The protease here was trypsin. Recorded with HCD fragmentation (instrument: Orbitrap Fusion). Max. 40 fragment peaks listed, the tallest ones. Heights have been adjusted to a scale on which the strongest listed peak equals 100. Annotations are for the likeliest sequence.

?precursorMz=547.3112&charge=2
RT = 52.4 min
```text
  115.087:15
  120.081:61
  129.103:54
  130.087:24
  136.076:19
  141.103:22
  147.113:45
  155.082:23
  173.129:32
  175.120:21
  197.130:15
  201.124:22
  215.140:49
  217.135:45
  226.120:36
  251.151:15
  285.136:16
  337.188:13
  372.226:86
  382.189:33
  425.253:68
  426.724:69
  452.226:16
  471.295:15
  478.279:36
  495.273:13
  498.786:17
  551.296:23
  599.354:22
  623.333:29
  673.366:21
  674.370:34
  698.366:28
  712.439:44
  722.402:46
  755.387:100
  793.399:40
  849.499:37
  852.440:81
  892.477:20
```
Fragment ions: 120.081 (imm(F)), 129.103 (y1-H2O+), 130.087 (y1-NH3+), 147.113 (y1+), 197.130 (VP internal), 217.135 (a2+), 226.120 (PQ internal), 251.151 (HI internal), 285.136 (FH internal), 372.226 (y3+), 382.189 (b3+), 425.253 (y7++), 471.295 (y4+), 478.279 (HIQV internal), 495.273 (b4+), 498.786 (y8++), 599.354 (y5+), 623.333 (b5+), 712.439 (y6+), 722.402 (b6+), 849.499 (y7+)
Likeliest peptide: PFHIQVPQK
How sure: confident, 99%
Mods: none; Molecular formula: C52H80N14O12; Calculated mass: 1092.6080 Da; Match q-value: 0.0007; Cleavage: one end was not made by the enzyme; Order not fixed by the main ion series: P7-Q8